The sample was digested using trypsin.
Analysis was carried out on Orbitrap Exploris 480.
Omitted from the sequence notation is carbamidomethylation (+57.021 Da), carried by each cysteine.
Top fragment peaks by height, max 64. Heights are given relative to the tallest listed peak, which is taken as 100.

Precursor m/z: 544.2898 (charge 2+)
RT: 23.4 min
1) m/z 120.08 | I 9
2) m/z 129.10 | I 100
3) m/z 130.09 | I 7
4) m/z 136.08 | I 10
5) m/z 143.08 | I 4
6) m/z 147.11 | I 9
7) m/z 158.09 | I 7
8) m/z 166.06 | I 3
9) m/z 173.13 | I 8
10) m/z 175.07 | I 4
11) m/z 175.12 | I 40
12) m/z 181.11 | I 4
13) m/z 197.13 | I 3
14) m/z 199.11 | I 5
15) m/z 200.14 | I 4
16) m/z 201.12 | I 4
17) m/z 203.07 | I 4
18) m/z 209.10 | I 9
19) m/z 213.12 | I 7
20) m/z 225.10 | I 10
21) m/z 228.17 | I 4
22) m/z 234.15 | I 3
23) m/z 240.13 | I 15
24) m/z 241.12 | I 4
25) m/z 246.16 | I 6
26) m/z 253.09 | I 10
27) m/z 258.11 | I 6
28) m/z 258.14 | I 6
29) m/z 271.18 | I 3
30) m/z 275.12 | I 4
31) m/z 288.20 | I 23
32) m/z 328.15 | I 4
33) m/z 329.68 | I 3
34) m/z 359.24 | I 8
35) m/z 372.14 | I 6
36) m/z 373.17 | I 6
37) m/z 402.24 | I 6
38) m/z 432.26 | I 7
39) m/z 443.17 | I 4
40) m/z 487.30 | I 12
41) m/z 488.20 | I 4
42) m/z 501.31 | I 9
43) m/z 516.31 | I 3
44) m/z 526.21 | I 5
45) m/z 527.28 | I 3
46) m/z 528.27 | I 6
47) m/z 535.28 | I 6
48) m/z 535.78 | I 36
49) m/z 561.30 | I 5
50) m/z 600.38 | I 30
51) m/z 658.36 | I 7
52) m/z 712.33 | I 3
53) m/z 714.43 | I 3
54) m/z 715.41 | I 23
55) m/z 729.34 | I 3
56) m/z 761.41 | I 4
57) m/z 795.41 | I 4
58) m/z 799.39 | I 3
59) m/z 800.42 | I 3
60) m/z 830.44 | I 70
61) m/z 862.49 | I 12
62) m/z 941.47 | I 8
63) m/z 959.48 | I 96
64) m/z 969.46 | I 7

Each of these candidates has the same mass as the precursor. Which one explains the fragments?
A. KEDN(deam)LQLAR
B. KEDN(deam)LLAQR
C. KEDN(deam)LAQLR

Option A. Tally of matched b and y ions: 12 for A, 9 for B and 10 for C.

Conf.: 99%
Identified fragments: y8 = 959.48, y7 = 830.44, y1 = 175.12, precursor-NH3^2 = 535.78, y5 = 600.38, y6 = 715.41, b2-H2O = 240.13, y4 = 487.30, y8-H2O = 941.47, y3 = 359.24, y1-NH3 = 158.09, b3 = 373.17, b2 = 258.14, y2 = 246.16, precursor-H2O^2 = 535.28, b2-NH3 = 241.12, b4 = 488.20, b6 = 729.34